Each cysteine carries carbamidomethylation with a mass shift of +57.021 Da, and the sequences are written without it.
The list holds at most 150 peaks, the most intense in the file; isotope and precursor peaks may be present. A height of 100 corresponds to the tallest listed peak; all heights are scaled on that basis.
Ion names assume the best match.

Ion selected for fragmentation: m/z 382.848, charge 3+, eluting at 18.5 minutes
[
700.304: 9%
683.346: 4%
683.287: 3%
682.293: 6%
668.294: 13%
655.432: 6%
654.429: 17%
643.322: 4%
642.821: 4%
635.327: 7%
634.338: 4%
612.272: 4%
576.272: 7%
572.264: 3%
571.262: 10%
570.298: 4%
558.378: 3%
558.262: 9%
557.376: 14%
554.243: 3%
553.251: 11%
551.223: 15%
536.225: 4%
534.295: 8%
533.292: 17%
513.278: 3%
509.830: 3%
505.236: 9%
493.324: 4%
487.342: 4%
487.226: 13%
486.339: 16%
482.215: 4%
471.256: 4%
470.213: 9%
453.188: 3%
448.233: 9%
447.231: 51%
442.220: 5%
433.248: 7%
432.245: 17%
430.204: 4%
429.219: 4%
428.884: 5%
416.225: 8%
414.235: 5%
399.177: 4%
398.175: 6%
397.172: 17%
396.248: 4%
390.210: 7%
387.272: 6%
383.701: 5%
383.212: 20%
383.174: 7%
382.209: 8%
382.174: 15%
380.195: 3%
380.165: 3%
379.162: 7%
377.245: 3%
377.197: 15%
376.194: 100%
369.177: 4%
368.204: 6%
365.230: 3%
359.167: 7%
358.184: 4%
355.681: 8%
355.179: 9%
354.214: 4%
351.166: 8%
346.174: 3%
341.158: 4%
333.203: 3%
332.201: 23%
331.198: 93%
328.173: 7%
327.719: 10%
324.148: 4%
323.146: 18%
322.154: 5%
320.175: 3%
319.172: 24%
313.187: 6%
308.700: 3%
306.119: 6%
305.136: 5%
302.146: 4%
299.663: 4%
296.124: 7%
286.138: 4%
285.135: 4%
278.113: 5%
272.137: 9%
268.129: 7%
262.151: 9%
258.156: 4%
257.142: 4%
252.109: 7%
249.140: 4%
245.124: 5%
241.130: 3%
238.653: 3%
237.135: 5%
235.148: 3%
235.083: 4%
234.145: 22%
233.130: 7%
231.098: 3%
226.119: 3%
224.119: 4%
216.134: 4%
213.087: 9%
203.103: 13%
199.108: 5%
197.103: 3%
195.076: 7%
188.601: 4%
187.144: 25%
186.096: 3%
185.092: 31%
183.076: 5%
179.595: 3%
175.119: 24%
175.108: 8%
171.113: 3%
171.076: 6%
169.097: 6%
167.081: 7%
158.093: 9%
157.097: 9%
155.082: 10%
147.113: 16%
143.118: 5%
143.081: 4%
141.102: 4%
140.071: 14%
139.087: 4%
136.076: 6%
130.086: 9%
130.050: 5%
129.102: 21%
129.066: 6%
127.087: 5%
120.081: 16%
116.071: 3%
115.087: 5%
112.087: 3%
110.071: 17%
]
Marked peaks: y1 at 175.12 | y2 at 262.15 | y3 at 319.17 | y4 at 376.19 | y4++ at 188.60 | y5 at 447.23 | y5++ at 224.12 | y6 at 576.27 | b3 at 323.15 | b4 at 470.21 | b5 at 571.26 | b6 at 700.30 | y2-NH3 at 245.12 | y3-NH3 at 302.15 | y4-H2O at 358.18 | y4-NH3 at 359.17 | y4-H2O++ at 179.60 | y5-NH3 at 430.20 | y6-H2O at 558.26 | b3-H2O at 305.14 | b3-NH3 at 306.12 | b4-NH3 at 453.19 | b5-H2O at 553.25 | b6-H2O at 682.29 | a2 at 158.09 | a4 at 442.22 | internal NHF at 399.18 | immonium H at 110.07 | immonium R-NH3 at 112.09 | immonium F at 120.08 | y3 isotope at 320.18 | b3 isotope at 324.15 | y4 isotope at 377.20 | y5 isotope at 448.23 | b5 isotope at 572.26
Proposed peptide: ANHFTEAGGSR, very high
PTMs: none
Explained intensity: 32%
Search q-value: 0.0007
Protein's organism: Homo sapiens
Precursor neutral mass: 1145.522 Da
Termini: one end was not made by the enzyme
Residues the ladder does not order: A1-H3

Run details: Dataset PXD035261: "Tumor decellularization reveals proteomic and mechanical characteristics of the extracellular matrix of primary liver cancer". Sample source (organism): Homo sapiens. The study characterizes the extracellular matrix of primary liver cancers (hepatocellular carcinoma and cholangiocarcinoma) by decellularizing tumor and adjacent liver tissue and profiling the matrix proteome, alongside mechanical testing. Tumor and adjacent non-tumor matrix scaffolds from patients were analyzed by label-free proteomics, some with repeat injections. Cleavage enzyme: trypsin. Spectra were acquired by HCD fragmentation; the instrument was Orbitrap Fusion Lumos.